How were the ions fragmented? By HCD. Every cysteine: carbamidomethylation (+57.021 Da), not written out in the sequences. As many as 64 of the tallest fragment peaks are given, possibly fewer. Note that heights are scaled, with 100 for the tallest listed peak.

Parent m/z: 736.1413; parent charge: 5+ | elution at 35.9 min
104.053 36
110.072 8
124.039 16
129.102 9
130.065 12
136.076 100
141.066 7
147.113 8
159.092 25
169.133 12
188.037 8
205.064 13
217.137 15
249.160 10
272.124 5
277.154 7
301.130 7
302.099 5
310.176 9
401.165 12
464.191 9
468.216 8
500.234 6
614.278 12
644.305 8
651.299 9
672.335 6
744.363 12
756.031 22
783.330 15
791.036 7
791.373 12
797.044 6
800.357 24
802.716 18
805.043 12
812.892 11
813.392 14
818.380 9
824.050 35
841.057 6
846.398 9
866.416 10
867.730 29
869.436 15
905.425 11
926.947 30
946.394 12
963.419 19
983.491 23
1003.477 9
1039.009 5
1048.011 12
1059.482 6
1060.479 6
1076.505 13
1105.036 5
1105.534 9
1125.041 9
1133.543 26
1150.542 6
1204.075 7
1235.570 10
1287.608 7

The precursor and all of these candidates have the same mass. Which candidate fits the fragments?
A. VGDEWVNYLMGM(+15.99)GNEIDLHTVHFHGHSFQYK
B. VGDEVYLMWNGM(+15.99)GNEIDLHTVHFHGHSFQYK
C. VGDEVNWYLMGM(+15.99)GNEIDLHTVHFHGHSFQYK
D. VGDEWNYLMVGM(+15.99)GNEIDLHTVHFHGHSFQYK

VGDEVNWYLMGM(+15.99)GNEIDLHTVHFHGHSFQYK, choice C. Series b and y, matched ions: 27 for A, 23 for B, 29 for C and 22 for D.

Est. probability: 95%
Alternative assignments: VGDEVNWYLM(+15.99)GMGNEIDLHTVHFHGHSFQYK 5%
Assigned peaks (best match): 104.053 = imm(M), 110.072 = imm(H), 129.102 = a2, 136.076 = imm(Y), 147.113 = y1, 159.092 = imm(W), 205.064 = int GM(+15.99), 249.160 = int YL-28, 272.124 = b3, 277.154 = int YL, 301.130 = int NW, 302.099 = int GDE, 310.176 = y2, 401.165 = b4, 464.191 = int NWY, 500.234 = b5, 614.278 = b6, 644.305 = y10^2+, 672.335 = y5, 744.363 = y12^2+, 756.031 = y19^3+, 783.330 = b7-17, 800.357 = b7, 805.043 = y20^3+, 812.892 = y13^2+, 813.392 = y13^2+ iso1, 824.050 = y21^3+, 866.416 = y7, 867.730 = y22^3+, 869.436 = y14^2+, 905.425 = y23^3+, 926.947 = y15^2+, 946.394 = b8-17, 963.419 = b8, 983.491 = y16^2+, 1003.477 = y8, 1039.009 = y17-18^2+, 1048.011 = y17^2+, 1059.482 = b9-17, 1060.479 = b9-17 iso1, 1076.505 = b9, 1105.036 = y18^2+, 1105.534 = y18^2+ iso1, 1133.543 = y19^2+, 1150.542 = y9, 1235.570 = y21^2+, 1287.608 = y10